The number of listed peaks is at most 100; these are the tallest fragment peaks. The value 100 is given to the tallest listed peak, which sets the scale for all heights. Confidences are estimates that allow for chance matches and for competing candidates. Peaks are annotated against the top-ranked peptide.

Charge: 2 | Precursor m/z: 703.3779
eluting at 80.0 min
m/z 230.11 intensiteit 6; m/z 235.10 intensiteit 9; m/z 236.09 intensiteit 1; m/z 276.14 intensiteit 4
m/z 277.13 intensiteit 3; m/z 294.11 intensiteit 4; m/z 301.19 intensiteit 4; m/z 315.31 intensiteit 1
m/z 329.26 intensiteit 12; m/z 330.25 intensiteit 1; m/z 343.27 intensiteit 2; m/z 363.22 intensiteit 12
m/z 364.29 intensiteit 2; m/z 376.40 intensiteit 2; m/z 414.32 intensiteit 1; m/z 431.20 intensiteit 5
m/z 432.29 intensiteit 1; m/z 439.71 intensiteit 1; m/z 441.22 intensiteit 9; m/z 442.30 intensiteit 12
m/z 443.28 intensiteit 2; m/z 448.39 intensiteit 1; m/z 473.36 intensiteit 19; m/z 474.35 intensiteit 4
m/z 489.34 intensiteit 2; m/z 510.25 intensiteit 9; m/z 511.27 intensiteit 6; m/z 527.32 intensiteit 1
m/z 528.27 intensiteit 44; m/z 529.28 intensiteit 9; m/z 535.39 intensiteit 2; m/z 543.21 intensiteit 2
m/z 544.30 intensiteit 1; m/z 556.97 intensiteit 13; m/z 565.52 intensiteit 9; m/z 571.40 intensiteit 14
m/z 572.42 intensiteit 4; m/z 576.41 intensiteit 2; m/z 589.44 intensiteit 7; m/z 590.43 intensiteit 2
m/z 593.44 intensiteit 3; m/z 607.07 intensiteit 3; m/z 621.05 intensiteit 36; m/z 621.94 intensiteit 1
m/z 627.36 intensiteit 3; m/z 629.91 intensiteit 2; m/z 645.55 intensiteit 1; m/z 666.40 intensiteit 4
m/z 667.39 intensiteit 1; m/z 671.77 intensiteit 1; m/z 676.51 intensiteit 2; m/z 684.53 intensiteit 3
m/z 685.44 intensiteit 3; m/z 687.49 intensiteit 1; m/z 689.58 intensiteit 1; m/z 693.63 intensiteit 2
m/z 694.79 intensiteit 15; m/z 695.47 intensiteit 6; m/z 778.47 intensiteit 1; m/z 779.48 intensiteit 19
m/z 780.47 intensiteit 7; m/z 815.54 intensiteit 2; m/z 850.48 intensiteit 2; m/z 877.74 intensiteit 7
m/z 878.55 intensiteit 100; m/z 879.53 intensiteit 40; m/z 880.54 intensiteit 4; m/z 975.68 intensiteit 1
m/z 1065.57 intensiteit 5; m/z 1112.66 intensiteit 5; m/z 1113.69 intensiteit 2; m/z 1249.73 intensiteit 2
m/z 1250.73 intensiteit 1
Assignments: 294.11 y2, 431.20 y3, 528.27 y4, 627.36 y5, 535.39 b3, 666.40 b4, 779.48 b5, 878.55 b6, 1112.66 b8, 556.97 b8++, 621.05 b9++, 276.14 y2-H2O, 510.25 y4-H2O, 850.48 a6, 432.29 y3 M+1, 529.28 y4 M+1, 667.39 b4 M+1, 780.47 b5 M+1, 879.53 b6 M+1, 1113.69 b8 M+1
Proposed sequence: [+229.1629]-YAAMLVPHQF
ID confidence: very strong, 99%
Modified residues: a TMT 6/10/11-plex tag on the N-terminus
Formula: C64[13C]4H101N14[15N]O15S
Calculated monoisotopic mass: 1404.7427 Da
Precursor mass error: -1.0 ppm
Matched intensity: 58%
Bond coverage: 7 of 9
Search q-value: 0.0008
Protein: DUF1817 domain-containing protein (Synpcc7942_1106, Q31P83)
Position in protein: 89-98
Organism: Synechococcus elongatus
Residues whose order the peaks leave open: Y1-A3

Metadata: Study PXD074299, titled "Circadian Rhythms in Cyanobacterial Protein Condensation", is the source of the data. Source species: Synechococcus elongatus PCC 7942 = FACHB-805. The sample: strain: PCC 7942; time: dusk; extract: insoluble pellet fraction. The proteins underwent trypsin digestion. Fragmentation by CID; spectra measured on Orbitrap Fusion Lumos. Fragments were measured at unit resolution, so match them within 0.5 m/z.